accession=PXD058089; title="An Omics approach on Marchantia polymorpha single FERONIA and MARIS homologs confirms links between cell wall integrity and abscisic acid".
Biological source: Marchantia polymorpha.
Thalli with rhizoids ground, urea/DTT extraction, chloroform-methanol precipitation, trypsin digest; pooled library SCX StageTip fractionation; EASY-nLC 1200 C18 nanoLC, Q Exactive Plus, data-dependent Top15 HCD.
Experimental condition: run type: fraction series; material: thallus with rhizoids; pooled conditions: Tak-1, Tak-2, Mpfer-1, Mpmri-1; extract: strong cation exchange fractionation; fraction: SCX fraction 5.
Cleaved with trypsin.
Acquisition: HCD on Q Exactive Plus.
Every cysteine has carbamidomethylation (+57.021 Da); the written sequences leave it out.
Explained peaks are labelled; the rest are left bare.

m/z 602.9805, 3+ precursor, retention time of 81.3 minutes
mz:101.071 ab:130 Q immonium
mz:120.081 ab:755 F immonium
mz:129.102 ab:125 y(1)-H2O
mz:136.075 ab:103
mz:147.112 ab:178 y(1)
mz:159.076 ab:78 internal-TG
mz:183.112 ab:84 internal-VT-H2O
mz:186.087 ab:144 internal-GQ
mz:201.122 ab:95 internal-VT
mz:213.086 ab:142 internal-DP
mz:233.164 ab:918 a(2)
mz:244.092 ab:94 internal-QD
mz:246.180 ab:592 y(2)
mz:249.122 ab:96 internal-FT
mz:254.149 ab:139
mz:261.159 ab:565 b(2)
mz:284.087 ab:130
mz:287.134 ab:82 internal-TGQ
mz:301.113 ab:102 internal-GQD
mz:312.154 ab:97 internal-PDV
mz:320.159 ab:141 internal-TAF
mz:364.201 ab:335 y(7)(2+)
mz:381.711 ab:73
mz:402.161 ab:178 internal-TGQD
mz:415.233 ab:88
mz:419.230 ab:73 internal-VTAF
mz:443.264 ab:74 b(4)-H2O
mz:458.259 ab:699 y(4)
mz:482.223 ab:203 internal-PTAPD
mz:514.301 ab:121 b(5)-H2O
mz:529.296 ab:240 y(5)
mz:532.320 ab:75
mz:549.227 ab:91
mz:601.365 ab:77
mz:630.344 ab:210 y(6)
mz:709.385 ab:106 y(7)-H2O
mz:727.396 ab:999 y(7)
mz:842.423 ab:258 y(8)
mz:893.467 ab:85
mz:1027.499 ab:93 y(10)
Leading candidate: FIVTAFTGQDPTAPDVK [0.99]
Precursor mass error: -0.2 ppm
Share of listed intensity explained: 90%
Bond coverage: 9 of 16
Precursor neutral mass: 1805.920 Da